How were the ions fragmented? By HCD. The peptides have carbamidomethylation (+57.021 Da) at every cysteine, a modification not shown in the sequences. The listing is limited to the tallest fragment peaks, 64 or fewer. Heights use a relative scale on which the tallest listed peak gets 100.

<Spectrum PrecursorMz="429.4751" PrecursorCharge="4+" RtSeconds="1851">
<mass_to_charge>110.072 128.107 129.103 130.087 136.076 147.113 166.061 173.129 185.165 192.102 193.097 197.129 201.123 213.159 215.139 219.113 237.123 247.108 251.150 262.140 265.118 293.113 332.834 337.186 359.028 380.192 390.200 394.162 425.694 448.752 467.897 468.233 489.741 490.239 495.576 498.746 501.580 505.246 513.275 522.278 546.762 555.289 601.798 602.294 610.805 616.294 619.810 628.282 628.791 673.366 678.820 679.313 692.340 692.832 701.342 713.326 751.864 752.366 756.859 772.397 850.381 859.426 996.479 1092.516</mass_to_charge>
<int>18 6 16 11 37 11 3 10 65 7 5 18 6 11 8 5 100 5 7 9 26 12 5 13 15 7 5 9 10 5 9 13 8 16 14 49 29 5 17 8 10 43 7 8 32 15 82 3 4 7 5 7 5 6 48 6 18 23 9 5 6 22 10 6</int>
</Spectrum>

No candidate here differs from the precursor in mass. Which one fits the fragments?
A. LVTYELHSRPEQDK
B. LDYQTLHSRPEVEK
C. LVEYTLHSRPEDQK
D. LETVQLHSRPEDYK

A fits best. Number of matched b and y ions: 16 for A, 1 for B, 12 for C and 1 for D.

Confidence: 99%
Peak assignments:
* 237.123 = int. TY-CO
* 619.810 = y10^2
* 185.165 = a2
* 498.746 = y8^2
* 701.342 = y11^2
* 555.289 = y9^2
* 136.076 = Y immonium
* 610.805 = y10-H2O^2
* 501.580 = y12^3
* 265.118 = int. TY
* 752.366 = y12^2 M+1
* 859.426 = y7
* 110.072 = H immonium
* 751.864 = y12^2
* 129.103 = y1-H2O
* 616.294 = y5
* 468.233 = y11^3 M+1
* 293.113 = int. YE
* 147.113 = y1
* 213.159 = b2
* 130.087 = y1-NH3
* 996.479 = y8
* 173.129 = int. VT-CO
* 394.162 = int. TYE
* 467.897 = y11^3
* 262.140 = y2
* 489.741 = y8-H2O^2
* 251.150 = int. LH
* 380.192 = int. ELH
* 692.832 = y11-NH3^2
* 201.123 = int. VT
* 332.834 = y8^3
* 247.108 = int. TY-H2O
* 390.200 = y3
* 772.397 = y6
* 692.340 = y11-H2O^2